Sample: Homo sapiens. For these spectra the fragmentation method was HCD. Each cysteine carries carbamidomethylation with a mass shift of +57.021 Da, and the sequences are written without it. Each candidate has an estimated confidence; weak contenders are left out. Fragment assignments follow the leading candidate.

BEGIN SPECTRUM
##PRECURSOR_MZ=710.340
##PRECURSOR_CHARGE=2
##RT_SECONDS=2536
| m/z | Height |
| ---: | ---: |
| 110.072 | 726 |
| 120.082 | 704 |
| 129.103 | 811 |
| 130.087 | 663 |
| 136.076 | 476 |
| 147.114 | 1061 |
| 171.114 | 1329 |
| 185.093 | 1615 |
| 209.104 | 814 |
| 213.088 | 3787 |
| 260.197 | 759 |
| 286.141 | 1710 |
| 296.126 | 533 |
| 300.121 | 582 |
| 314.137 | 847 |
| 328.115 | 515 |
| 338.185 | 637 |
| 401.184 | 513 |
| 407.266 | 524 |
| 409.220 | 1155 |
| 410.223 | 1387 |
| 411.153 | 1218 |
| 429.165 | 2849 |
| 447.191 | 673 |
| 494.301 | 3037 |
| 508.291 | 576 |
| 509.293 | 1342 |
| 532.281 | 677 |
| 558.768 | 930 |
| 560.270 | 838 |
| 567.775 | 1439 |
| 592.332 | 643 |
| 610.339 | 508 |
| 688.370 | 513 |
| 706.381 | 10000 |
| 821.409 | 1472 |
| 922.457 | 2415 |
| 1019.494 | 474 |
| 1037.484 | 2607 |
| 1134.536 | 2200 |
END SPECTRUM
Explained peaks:
147.11 → y1+
260.20 → y2+
407.27 → y3+
494.30 → y4+
706.38 → y6+
821.41 → y7+
922.46 → y8+
1037.48 → y9+
1134.54 → y10+
567.78 → y10++
171.11 → b2+
286.14 → b3+
129.10 → y1-H2O+
130.09 → y1-NH3+
688.37 → y6-H2O+
558.77 → y10-H2O++
185.09 → int. DP-CO
213.09 → int. DP
296.13 → int. PDT-H2O
300.12 → int. PDS
314.14 → int. PDT
328.12 → int. DPD
429.17 → int. DPDT
447.19 → int. PDSF
120.08 → immonium F
Suggested sequence: LGDPDTDPDSFLK (99%)
Mods: none
Cleavages seen: 10 of 12
Protein match: Glutathione hydrolase 7 (GGT7, Q9UJ14)
Residues: 51-63
Species: Homo sapiens